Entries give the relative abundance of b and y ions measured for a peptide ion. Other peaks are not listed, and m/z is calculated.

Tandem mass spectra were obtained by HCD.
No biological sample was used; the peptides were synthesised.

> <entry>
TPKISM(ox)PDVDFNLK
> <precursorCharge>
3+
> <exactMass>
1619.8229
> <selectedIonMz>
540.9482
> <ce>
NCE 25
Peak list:
147.113 55 "y1", 199.108 39 "b2", 260.197 45 "y2",
261.158 4 "y4^2", 327.203 24 "b3", 337.681 321 "b6^2",
368.205 25 "y6^2", 374.240 40 "y3", 386.207 21 "b7^2",
440.287 45 "b4", 443.721 500 "b8^2", 474.245 999 "y8^2",
493.255 88 "b9^2", 521.308 192 "y4", 527.319 98 "b5",
547.763 22 "y9^2", 550.768 38 "b10^2", 636.335 614 "y5",
674.354 651 "b6", 681.324 19 "b12^2", 711.869 55 "y12^2",
735.404 558 "y6", 737.866 7 "b13^2", 760.395 82 "y13^2",
850.430 148 "y7", 886.434 123 "b8", 947.483 835 "y8"
$$$$

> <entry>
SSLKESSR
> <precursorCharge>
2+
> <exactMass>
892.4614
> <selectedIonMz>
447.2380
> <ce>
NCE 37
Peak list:
175.071 152 "b2", 175.119 999 "y1", 262.151 73 "y2",
303.664 195 "y5^2", 349.183 344 "y3", 360.206 89 "y6^2",
403.722 66 "y7^2", 478.226 914 "y4", 606.321 919 "y5",
719.405 270 "y6"
$$$$

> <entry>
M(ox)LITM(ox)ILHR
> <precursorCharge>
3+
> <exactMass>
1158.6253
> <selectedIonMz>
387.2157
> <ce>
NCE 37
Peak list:
156.593 69 "y2^2", 175.119 999 "y1", 213.135 31 "y3^2",
261.127 82 "b2", 312.178 542 "y2", 343.194 30 "y5^2",
374.211 54 "b3", 393.718 55 "y6^2", 425.262 590 "y3",
475.258 31 "b4", 538.346 346 "y4", 685.381 32 "y5",
786.429 33 "y6"
$$$$

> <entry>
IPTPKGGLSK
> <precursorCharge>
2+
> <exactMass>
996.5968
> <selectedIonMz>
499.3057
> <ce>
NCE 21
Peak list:
147.113 92 "y1", 211.144 138 "b2", 234.145 30 "y2",
312.192 150 "b3", 394.237 296 "y8^2", 442.764 999 "y9^2",
686.420 240 "y7", 787.467 245 "y8", 851.499 41 "b9",
884.520 123 "y9"
$$$$

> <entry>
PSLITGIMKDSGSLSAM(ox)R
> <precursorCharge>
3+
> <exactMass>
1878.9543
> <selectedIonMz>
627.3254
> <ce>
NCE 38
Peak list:
175.119 310 "y1", 185.092 999 "b2", 298.176 736 "b3",
393.191 88 "y3", 411.260 103 "b4", 480.223 233 "y4",
534.261 136 "y10^2", 569.329 147 "b6", 593.308 95 "y5",
599.781 136 "y11^2", 656.323 35 "y12^2", 680.340 86 "y6",
684.834 87 "y13^2", 735.358 183 "y14^2", 737.361 168 "y7",
791.900 34 "y15^2", 824.393 413 "y8", 891.958 27 "y17^2",
939.420 590 "y9", 1067.515 273 "y10", 1198.555 155 "y11",
1311.640 22 "y12", 1368.661 38 "y13"
$$$$

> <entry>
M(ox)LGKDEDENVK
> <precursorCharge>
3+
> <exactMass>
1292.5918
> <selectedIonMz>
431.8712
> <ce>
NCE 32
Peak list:
147.113 999 "y1", 246.181 214 "y2", 261.127 94 "b2",
360.224 122 "y3", 489.267 308 "y4", 517.243 645 "y9^2",
573.786 172 "y10^2", 604.294 456 "y5", 733.336 193 "y6",
848.363 761 "y7"
$$$$